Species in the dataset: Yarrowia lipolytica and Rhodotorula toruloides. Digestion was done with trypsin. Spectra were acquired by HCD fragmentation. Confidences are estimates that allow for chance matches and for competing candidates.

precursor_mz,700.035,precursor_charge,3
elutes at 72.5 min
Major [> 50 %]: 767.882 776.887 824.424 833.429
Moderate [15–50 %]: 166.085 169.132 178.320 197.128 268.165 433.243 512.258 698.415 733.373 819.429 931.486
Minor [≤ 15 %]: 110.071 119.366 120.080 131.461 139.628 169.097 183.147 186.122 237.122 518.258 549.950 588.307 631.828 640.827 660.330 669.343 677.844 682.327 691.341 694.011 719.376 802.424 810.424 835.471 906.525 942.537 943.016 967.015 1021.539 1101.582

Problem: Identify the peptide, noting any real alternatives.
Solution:
1. RDVTLIHADTGTGQSLPVAF (0.99)

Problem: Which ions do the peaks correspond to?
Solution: immonium H = 110.071 | immonium F = 120.080 | y1 = 166.085 | internal PV-CO = 169.132 | internal PV = 197.128 | y2 = 237.122 | internal PVA = 268.165 | y4 = 433.243 | b12-H2O++ = 631.828 | b12++ = 640.827 | b13-H2O++ = 660.330 | b13++ = 669.343 | b6 = 698.415 | b14++ = 733.373 | b15-H2O++ = 767.882 | b15++ = 776.887 | b16-H2O++ = 824.424 | b16++ = 833.429 | b7 = 835.471 | b8 = 906.525 | b18++ = 931.486 | b19++ = 967.015 | b9 = 1021.539

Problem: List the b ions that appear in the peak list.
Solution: b6, b7, b8, b9, b12, b13, b14, b15, b16, b18 and b19.

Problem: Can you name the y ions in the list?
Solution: y1, y2 and y4.

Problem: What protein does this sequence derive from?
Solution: phosphatidylserine decarboxylase (RHTO0S_17e02256g, A0A061BEK6, Rhodotorula toruloides), residues 279 to 298 (not unique: other genes encoding it, 2).